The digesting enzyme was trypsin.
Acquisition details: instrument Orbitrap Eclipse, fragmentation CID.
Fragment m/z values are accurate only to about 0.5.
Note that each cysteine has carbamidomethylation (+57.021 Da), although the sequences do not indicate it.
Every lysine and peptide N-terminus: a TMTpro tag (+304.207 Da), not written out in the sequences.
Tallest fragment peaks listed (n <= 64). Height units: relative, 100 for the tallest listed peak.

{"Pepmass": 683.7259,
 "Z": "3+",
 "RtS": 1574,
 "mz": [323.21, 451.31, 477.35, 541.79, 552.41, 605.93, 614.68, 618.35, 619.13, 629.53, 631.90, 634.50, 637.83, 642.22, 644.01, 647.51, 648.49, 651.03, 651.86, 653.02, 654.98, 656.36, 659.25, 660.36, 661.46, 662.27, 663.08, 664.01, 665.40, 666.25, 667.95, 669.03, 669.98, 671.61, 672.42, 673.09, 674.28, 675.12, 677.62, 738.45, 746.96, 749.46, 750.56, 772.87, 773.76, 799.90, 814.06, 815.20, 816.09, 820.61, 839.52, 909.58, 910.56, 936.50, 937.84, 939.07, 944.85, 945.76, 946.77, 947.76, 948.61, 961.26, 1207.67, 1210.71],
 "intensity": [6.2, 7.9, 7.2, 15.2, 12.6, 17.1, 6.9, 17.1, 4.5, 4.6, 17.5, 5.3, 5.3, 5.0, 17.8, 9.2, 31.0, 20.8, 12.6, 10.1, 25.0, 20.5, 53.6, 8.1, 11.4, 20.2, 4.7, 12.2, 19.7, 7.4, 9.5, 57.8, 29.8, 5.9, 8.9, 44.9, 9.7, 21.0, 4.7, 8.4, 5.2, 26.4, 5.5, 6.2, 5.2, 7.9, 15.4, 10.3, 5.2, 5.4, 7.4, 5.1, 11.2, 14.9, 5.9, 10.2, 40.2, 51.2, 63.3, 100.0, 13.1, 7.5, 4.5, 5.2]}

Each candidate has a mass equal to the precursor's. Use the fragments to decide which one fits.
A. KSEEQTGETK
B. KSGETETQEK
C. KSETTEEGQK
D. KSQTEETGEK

A

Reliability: 99%
Fragment annotation: 451.31 (y1) | 477.35 (b3 2+) | 541.79 (b4 2+) | 552.41 (y2) | 605.93 (b5 2+) | 647.51 (b6-H2O 2+) | 656.36 (b6 2+) | 738.45 (y4) | 749.46 (b8 2+) | 799.90 (b9 2+) | 839.52 (y5) | 936.50 (b3-NH3) | 1207.67 (y8-H2O) | 1210.71 (b5)